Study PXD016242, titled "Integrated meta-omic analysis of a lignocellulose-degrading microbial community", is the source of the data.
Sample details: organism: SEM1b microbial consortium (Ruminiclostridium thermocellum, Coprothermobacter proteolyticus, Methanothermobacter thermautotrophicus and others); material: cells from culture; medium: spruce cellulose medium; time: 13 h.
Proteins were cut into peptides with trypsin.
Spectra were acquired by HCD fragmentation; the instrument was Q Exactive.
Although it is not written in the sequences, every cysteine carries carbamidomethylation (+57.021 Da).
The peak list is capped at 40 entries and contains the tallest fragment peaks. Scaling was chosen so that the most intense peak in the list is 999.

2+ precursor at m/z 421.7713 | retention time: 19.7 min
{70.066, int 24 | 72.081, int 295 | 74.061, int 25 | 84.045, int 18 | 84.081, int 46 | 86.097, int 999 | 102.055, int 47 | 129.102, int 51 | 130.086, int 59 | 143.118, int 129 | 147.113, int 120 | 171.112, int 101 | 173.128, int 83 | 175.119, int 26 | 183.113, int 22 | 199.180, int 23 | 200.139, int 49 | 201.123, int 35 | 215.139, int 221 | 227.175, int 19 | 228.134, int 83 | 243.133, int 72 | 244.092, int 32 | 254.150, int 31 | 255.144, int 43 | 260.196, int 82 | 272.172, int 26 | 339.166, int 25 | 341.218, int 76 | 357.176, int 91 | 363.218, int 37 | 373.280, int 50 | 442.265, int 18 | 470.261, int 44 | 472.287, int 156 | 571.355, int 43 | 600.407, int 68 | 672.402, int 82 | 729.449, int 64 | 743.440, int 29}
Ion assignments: 147.113: y1 +K | 260.196: y2 +L | 373.280: y3 +L | 600.407: y5 +NL | 729.449: y6 +E | 243.133: b2 +LE | 357.176: b3 +N | 470.261: b4 +L | 129.102: y1-H2O | 130.086: y1-NH3 | 339.166: b3-H2O | 215.139: a2 | 442.265: a4 | 199.180: int LL-CO | 200.139: int NL-CO | 227.175: int LL | 228.134: int NL | 244.092: int EN | 341.218: int NLL | 84.045: immonium E-H2O | 84.081: immonium K-NH3 | 86.097: immonium L/I | 102.055: immonium E
Possible peptides:
- LENLLLK	confident
Elemental formula: C39H71N9O11
Monoisotopic mass: 841.5273 Da
Explained intensity: 67%
Bonds covered: 6 of 6
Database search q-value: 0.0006
Protein: HAD superfamily (Subfamily IIIA) phosphatase, TIGR01668 (TEPIRE1_1532, F4LVI0)
Taxon: Tepidanaerobacter acetatoxydans
Precursor neutral mass: 841.528 Da
Looks chimeric with: VATVSLPR (2+, m/z 421.76): 171.112: b2 | 175.119: y1 | 272.172: y2 | 472.287: y4 | 571.355: y5 | 672.402: y6 | 743.440: y7